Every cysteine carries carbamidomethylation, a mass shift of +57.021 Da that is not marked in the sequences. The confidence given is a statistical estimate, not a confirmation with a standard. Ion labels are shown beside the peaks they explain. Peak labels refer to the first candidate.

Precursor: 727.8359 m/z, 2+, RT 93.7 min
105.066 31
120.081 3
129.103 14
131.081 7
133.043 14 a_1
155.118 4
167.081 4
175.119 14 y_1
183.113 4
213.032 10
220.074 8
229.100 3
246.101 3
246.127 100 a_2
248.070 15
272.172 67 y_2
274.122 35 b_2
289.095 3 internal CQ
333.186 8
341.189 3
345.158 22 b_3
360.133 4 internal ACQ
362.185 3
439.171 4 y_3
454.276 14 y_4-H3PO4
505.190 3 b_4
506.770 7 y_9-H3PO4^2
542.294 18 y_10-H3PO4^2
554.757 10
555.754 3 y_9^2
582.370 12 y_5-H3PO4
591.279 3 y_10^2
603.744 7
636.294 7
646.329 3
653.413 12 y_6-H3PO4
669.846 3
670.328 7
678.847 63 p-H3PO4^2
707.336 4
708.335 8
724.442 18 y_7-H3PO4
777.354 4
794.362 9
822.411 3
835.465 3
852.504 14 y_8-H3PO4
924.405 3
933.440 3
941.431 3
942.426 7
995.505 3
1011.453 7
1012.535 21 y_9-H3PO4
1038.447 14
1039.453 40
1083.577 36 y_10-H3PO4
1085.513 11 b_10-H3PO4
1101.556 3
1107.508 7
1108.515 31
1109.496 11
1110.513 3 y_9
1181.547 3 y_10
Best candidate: CIACQAAKLS[Phospho]PR
Certainty: very strong
Molecular formula: C56H100N19O20PS2 | Calculated monoisotopic mass: 1453.6571 Da | Precursor mass error: +0.1 ppm | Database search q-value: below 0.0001 | Source protein: Nuclear pore complex protein Nup153 (NUP153, P49790) | Location: 678-689 | Protein's organism: Homo sapiens | Measured neutral mass: 1453.657 Da

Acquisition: The biological material was derived from Homo sapiens. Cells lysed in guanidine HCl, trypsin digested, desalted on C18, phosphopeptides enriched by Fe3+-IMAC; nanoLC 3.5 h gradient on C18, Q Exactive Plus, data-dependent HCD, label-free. Conditions of this sample: health: multiple myeloma; strain: AMO-1; extract: phosphopeptide enrichment (Fe3+-IMAC). The enzyme used for digestion was trypsin. Instrument used: Q Exactive Plus. Fragmentation used: HCD.